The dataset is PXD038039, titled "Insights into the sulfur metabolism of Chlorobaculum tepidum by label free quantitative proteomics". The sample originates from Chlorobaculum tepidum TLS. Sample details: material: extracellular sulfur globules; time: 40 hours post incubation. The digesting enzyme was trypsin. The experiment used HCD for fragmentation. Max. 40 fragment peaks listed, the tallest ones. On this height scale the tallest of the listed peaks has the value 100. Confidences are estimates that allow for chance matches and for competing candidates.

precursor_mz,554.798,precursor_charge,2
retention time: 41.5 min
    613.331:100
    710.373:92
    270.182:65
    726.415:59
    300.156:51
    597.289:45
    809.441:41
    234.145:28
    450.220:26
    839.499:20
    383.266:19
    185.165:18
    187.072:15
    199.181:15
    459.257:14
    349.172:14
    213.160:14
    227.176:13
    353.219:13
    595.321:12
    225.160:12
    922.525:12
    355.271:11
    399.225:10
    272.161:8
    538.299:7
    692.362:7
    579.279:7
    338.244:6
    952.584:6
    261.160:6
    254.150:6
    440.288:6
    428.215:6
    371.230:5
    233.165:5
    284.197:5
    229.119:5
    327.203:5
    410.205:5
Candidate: ADLVLFTDSK - high, 99%
Monoisotopic mass: 1107.5812 Da | Share of listed intensity explained: 50% | Bond coverage: 7 of 9 | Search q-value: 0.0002 | Neutral mass: 1107.581 Da | Residues whose order the peaks leave open: A1-D2, S9-K10
Ion assignments:
185.165	int LV-CO
187.072	b2
213.160	int LV
229.119	int DL
233.165	int LF-CO
234.145	y2
261.160	int LF
272.161	a3
300.156	b3
349.172	y3
371.230	a4
399.225	b4
450.220	y4
579.279	y5-H2O
597.289	y5
692.362	y6-H2O
710.373	y6
809.441	y7
922.525	y8
Likely also present: GVLLLGPPGTGK, 2+, precursor 554.84. Ions: b3 270.182, b4 383.266, y5 459.257, y7 613.331, y8 726.415, y9 839.499, y10 952.584